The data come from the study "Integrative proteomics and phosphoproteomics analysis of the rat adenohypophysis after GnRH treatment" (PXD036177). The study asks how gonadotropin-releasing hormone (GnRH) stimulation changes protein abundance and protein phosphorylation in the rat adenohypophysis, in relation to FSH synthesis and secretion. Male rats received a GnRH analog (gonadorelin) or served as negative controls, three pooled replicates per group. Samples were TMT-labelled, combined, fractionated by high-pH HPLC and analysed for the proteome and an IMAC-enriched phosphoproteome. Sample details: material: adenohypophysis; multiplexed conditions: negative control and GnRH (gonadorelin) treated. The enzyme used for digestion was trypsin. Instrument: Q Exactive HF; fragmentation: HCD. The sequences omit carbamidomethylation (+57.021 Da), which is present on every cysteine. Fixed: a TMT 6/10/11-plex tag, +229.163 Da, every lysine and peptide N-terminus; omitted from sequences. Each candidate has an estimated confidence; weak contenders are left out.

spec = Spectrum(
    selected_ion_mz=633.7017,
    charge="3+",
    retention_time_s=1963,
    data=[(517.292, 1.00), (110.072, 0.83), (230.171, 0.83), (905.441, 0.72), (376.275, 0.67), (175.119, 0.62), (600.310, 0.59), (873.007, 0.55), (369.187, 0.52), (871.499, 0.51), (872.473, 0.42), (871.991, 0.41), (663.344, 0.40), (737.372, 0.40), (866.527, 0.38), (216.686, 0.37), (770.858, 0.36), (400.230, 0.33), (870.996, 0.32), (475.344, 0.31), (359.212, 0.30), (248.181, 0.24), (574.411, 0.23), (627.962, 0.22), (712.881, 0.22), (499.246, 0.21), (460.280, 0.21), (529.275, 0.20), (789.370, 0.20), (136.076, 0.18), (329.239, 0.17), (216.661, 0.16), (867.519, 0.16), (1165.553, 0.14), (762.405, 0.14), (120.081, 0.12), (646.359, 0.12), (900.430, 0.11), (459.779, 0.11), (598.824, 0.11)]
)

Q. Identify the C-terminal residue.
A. Lysine, symbol K.

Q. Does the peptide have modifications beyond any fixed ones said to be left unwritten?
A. None to report.

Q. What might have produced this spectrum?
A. MKAEDYEVVK, probability 0.99

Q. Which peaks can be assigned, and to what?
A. y1 = 376.275, y2 = 475.344, y3 = 574.411, y5 = 866.527, b4 2+ = 459.779, b5 2+ = 517.292, b6 2+ = 598.824, b7 2+ = 663.344, b8 2+ = 712.881, b9 2+ = 762.405, immonium Y = 136.076, tag ion = 230.171
Likely interfering peptide: VMWGSDPYHAEPQR (3+, m/z 634.64): y1 = 175.119, y3 = 400.230, b2 = 460.280, y4 = 529.275, y5 = 600.310, b3 = 646.359, y6 = 737.372, y7 = 900.430, b6 = 905.441, b8 = 1165.553